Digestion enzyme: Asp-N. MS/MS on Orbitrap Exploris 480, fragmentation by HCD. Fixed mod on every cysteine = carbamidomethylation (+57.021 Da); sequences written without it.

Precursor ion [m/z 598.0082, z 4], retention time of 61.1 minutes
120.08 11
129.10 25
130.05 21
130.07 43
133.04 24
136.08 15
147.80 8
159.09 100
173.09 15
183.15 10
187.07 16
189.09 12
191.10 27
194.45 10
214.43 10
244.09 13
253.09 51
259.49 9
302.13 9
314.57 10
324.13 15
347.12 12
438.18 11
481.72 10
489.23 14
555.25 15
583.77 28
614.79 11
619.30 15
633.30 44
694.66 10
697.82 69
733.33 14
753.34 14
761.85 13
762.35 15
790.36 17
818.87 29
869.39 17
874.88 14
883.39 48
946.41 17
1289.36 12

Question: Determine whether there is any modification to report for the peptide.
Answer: None.

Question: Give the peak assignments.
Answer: imm(W) at 159.09, b12^2 at 697.82, b2 at 253.09, b17^2 at 883.39, b11^2 at 633.30, b16^2 at 818.87, b10^2 at 583.77, y2 at 191.10, imm(C(cam)) at 133.04, b15^2 at 790.36, internal GE at 187.07, b14^2+i at 762.35, y2-H2O at 173.09, b9^2 at 555.25, b3 at 324.13, b13^3 at 489.23, b17-NH3^2 at 874.88, b14-NH3^2 at 753.34, b13^2 at 733.33, b14^2 at 761.85, internal GGE at 244.09, internal WC at 347.12, internal ST at 189.09, imm(F) at 120.08, b4 at 438.18, b8^2 at 481.72

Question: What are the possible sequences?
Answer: DHANKCVHFGVEAGGGEWCSTA (confidence 99%)

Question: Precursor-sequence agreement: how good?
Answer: The m/z calculates to 598.0076, so the error is +1.1 ppm.

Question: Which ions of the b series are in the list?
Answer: b2, b3, b4, b8, b9, b10, b11, b12, b13, b14, b15, b16 and b17.